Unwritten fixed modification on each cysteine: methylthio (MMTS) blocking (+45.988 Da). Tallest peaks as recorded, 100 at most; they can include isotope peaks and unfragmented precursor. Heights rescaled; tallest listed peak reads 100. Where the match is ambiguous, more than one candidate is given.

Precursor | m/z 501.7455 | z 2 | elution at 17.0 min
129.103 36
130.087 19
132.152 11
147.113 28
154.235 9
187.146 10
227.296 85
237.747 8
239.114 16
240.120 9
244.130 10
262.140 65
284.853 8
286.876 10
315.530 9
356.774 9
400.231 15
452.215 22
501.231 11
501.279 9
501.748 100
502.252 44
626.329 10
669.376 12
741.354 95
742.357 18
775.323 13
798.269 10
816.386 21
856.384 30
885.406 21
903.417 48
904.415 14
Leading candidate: VSGRPEDDK (99%)
Molecular formula: C40H67N13O17
Calculated mass: 1001.4778 Da
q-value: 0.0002
Residues whose order the peaks leave open: P5-E6
Annotation: 147.113 -> y1, 262.140 -> y2, 816.386 -> y7, 903.417 -> y8, 452.215 -> y8^2+, 244.130 -> b3, 400.231 -> b4, 626.329 -> b6, 741.354 -> b7, 856.384 -> b8, 129.103 -> y1-H2O, 130.087 -> y1-NH3, 885.406 -> y8-H2O, 501.748 -> parent^2+, 502.252 -> parent^2+ M+1, 742.357 -> b7 M+1, 904.415 -> y8 M+1

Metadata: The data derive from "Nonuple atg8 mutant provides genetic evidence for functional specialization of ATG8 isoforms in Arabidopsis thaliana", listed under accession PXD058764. Sampled organism(s): Arabidopsis thaliana. Sample conditions: strain: Col-0; material: seedlings, 7-day-old; extract: streptavidin pull-down of biotinylated proteins, on-bead trypsin digest. Digest: trypsin. These are HCD spectra acquired on Orbitrap Exploris 480.